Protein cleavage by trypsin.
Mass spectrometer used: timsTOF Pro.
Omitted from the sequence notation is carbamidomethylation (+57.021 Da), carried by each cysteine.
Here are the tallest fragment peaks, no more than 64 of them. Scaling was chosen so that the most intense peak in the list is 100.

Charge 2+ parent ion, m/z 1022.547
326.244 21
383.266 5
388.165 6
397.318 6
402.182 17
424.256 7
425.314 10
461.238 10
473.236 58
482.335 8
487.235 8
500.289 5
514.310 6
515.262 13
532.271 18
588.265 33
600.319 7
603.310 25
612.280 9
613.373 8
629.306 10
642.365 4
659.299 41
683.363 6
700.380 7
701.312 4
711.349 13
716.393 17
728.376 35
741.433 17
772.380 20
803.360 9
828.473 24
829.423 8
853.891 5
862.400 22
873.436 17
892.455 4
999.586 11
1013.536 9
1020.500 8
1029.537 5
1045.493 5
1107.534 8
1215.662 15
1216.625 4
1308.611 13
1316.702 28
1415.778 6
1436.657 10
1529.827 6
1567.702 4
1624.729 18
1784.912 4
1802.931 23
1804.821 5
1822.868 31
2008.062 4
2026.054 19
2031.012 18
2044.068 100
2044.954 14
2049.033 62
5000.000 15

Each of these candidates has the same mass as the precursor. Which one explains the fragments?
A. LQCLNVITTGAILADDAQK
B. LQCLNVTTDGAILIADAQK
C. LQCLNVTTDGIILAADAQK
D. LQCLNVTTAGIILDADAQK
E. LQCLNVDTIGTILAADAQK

It is C, LQCLNVTTDGIILAADAQK.

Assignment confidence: confident
Labelled peaks: 388.17 (internal-CLN) | 402.18 (b3+) | 461.24 (y4+) | 487.24 (internal-CLNV) | 500.29 (y10++) | 515.26 (b4+) | 532.27 (y5+) | 603.31 (y6+) | 612.28 (b5-NH3+) | 629.31 (b5+) | 700.38 (a6+) | 711.35 (b6-NH3+) | 716.39 (y7+) | 728.38 (b6+) | 829.42 (b7+) | 999.59 (y10+) | 1013.54 (p-H2O++) | 1045.49 (b9+) | 1215.66 (y12+) | 1316.70 (y13+) | 1415.78 (y14+) | 1529.83 (y15+) | 1784.91 (y17-H2O+) | 1802.93 (y17+) | 2044.07 (p+)